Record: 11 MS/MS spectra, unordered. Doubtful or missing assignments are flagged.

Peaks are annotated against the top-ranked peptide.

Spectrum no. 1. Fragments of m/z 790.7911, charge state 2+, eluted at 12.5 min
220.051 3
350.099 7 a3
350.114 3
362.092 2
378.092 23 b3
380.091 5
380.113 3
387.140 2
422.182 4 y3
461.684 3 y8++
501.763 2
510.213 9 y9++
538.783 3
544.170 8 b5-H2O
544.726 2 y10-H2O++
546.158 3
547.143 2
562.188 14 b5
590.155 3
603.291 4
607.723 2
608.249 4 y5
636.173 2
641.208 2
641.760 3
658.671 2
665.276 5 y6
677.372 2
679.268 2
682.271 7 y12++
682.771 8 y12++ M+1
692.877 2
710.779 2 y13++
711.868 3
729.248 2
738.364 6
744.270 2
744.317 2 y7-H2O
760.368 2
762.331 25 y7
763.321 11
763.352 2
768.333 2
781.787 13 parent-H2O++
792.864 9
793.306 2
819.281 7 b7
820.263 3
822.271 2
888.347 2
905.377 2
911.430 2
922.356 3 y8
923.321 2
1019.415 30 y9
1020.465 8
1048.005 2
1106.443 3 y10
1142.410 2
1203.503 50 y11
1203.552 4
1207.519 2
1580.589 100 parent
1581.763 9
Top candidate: C(cam)GC(cam)PSPC(cam)PGGESC(cam)R
Conf.: 99%
Other possibilities: n/a
Mods: carbamidomethylation on C1, carbamidomethylation on C3, carbamidomethylation on C7 and carbamidomethylation on C13
Error: +2.6 ppm

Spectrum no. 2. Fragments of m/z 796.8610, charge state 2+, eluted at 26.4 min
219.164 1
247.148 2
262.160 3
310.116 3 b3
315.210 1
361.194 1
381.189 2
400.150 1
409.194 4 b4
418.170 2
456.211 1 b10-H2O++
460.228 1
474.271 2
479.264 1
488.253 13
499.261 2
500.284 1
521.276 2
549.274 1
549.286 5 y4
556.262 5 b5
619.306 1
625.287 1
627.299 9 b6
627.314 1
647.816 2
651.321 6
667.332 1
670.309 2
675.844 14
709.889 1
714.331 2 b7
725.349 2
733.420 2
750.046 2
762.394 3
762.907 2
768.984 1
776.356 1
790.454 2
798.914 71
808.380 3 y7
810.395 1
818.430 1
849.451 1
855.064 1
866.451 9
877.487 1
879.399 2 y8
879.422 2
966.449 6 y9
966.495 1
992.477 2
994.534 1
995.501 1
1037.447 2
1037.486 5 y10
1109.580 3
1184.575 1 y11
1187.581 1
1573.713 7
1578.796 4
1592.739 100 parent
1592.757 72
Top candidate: HGDVFASASGDC(cam)TLR
Conf.: 90%
Other possibilities: n/a
Mods: carbamidomethylation on C12
Error: +1.6 ppm
Species: Arabidopsis thaliana

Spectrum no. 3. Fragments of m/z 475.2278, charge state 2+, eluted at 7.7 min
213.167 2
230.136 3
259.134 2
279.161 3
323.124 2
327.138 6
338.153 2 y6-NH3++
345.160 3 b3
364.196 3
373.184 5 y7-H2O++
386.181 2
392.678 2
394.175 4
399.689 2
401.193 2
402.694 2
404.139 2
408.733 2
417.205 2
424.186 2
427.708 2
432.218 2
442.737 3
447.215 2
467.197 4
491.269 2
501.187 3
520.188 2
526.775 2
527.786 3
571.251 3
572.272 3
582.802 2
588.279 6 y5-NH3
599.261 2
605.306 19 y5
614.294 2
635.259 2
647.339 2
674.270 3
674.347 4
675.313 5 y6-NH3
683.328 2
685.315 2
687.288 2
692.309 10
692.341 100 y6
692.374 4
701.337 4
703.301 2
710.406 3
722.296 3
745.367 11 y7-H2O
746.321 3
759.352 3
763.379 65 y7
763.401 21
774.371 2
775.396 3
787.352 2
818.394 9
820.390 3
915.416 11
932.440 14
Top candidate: WASNQTSR
Conf.: 85%
Other possibilities: anything else 15%
Mods: none
Error: -0.3 ppm

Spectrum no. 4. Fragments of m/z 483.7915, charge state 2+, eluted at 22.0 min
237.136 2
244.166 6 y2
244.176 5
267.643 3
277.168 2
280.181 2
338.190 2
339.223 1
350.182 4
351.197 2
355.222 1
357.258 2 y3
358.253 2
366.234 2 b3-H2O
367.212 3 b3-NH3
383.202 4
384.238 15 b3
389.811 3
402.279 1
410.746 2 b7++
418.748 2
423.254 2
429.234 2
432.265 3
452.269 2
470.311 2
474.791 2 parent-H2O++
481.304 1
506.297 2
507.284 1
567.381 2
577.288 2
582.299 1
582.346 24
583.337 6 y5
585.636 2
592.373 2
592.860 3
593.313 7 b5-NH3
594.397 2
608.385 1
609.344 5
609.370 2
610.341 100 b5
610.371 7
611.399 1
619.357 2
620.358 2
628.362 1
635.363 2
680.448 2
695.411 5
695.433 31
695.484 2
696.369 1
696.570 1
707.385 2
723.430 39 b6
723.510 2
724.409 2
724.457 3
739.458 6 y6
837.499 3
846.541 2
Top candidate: NLRPEIPK
Conf.: 98%
Other possibilities: n/a
Mods: none
Error: +2.7 ppm

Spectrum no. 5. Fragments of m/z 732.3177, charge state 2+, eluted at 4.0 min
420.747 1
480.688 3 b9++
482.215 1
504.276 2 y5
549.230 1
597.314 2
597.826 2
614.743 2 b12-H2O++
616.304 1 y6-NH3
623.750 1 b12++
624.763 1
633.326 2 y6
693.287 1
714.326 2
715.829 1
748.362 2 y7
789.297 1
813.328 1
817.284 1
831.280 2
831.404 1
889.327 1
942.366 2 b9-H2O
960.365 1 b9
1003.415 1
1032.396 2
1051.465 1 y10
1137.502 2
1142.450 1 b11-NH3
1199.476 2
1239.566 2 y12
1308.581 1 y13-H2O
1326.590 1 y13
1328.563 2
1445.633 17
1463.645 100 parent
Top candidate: HSTSSTDDEAQSAK
Conf.: 90%
Other possibilities: n/a
Mods: none
Error: +2.5 ppm

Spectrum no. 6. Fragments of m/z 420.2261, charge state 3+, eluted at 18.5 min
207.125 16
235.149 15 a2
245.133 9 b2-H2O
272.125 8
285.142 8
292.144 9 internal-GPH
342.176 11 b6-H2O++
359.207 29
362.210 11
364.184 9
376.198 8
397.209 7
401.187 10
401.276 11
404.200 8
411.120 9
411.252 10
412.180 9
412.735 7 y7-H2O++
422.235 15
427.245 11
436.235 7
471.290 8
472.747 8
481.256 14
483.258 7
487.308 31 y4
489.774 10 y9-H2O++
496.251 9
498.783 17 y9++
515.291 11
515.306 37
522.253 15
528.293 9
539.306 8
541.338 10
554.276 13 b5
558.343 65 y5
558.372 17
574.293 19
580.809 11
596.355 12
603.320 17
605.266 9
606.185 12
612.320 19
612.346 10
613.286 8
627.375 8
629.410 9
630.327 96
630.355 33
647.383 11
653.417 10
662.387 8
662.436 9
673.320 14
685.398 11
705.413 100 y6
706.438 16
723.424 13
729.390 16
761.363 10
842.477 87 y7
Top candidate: VYGPHFASPKR
Conf.: 90%
Other possibilities: n/a
Mods: none
Error: -4.3 ppm
Species: Arabidopsis thaliana

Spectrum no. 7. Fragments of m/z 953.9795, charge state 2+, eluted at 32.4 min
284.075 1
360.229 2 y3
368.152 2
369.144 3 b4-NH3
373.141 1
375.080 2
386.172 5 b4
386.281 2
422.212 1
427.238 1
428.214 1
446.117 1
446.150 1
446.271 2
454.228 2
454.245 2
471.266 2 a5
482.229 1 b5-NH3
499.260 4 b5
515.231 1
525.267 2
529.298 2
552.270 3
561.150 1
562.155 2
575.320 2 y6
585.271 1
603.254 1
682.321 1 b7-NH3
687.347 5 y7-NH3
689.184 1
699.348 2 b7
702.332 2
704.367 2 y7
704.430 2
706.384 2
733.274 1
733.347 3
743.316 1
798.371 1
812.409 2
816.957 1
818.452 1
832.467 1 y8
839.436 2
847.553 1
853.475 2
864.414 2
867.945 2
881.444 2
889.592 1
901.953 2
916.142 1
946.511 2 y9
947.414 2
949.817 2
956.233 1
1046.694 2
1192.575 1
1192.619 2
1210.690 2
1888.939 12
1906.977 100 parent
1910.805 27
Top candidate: NAEALAEYVNKEGGTNVK
Conf.: 90%
Other possibilities: n/a
Mods: none
Error: +0.6 ppm

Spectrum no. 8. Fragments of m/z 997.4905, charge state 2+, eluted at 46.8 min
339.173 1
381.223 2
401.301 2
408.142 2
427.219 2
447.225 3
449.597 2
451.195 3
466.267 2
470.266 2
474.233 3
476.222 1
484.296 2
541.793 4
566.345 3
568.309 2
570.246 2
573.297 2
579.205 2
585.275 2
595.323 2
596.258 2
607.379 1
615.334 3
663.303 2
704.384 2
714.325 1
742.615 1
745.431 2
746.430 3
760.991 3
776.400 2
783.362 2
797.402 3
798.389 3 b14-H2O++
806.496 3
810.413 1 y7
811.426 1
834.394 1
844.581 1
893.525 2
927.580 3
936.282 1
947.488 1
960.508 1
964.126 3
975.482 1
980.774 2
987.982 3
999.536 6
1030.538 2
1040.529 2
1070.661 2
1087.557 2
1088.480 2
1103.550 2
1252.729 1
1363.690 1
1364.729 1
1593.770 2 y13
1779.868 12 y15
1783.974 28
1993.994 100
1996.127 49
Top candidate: TISVTEYLNYEDGKFSK
Conf.: 60%
Other possibilities: anything else 40%

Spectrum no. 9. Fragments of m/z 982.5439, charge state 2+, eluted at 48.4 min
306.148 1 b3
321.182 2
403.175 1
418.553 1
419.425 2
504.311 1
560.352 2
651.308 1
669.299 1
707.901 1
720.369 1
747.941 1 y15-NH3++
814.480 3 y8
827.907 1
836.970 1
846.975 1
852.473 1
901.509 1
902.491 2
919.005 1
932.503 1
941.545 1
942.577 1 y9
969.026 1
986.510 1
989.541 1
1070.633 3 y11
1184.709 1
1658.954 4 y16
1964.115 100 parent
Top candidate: YAAFNTLLGAKPIEGATVK
Conf.: 60%
Other possibilities: anything else 40%

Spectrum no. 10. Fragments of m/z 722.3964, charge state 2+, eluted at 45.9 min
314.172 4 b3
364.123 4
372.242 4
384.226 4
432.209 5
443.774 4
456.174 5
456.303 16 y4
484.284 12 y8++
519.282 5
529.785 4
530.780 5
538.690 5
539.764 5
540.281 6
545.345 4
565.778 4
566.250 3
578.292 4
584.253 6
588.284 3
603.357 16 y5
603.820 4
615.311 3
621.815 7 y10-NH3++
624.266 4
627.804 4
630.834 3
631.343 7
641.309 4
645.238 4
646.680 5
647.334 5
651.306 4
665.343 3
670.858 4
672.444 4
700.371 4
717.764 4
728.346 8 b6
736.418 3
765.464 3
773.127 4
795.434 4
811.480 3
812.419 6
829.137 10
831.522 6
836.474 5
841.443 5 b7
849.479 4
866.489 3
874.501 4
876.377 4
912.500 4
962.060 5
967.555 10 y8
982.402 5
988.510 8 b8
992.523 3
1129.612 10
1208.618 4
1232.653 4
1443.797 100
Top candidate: LAEYHNLFPALR
Conf.: 90%
Other possibilities: n/a
Mods: none
Error: +7.8 ppm
Species: Arabidopsis thaliana

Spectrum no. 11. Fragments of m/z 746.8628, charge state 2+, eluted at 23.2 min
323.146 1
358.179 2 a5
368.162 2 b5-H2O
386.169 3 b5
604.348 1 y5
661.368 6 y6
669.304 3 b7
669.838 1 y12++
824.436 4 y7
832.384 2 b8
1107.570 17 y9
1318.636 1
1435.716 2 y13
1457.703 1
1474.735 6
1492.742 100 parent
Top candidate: GPSGSPWYGSDRVK
Conf.: 90%
Other possibilities: n/a
Mods: none
Error: +0.3 ppm

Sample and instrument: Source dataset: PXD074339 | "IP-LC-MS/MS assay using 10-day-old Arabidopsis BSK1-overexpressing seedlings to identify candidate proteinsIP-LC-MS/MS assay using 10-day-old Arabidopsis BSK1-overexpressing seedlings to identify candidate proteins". In terms of species, the sample is from Arabidopsis thaliana. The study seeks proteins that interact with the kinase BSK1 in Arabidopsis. Sample details: material: seedlings; time: 10 days; extract: anti-GFP immunoprecipitation. Cleavage enzyme: trypsin. MS2 spectra: CID, acquired on timsTOF Pro.